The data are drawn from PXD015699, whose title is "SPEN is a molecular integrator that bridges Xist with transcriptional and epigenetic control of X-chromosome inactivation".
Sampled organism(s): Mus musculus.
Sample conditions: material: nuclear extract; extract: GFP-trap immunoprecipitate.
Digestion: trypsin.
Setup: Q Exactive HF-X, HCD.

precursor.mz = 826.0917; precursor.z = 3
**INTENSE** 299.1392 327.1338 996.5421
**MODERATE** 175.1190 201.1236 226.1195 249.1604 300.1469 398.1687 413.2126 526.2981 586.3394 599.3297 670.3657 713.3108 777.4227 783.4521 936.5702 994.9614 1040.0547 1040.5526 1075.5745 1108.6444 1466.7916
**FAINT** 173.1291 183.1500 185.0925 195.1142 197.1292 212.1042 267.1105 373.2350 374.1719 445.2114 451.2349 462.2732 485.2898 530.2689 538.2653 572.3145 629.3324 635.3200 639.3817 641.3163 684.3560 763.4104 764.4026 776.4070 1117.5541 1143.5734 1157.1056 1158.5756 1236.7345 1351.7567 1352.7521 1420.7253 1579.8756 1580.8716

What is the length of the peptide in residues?
Residue count: 22.

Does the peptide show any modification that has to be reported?
Nope.

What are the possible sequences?
1. YYASPSDLLDDKTASPIILHEK (confident)

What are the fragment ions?
413.2126 y3, 526.2981 y4, 639.3817 y5, 1108.6444 y10, 1236.7345 y11, 1351.7567 y12, 1466.7916 y13, 1579.8756 y14, 996.5421 y18++, 1040.0547 y19++, 1075.5745 y20++, 1157.1056 y21++, 327.1338 b2, 398.1687 b3, 299.1392 a2, 185.0925 internal SP, 267.1105 internal HE, 641.3163 internal PSDLLD, 1040.5526 y19++ iso1, 1352.7521 y12 iso1, 1580.8716 y14 iso1

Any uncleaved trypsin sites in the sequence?
Cleavage was missed after K12, for a total of 1.

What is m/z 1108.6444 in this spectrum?
Identity of m/z 1108.6444: y10 - the last 10 residues (TASPIILHEK), charge 1+.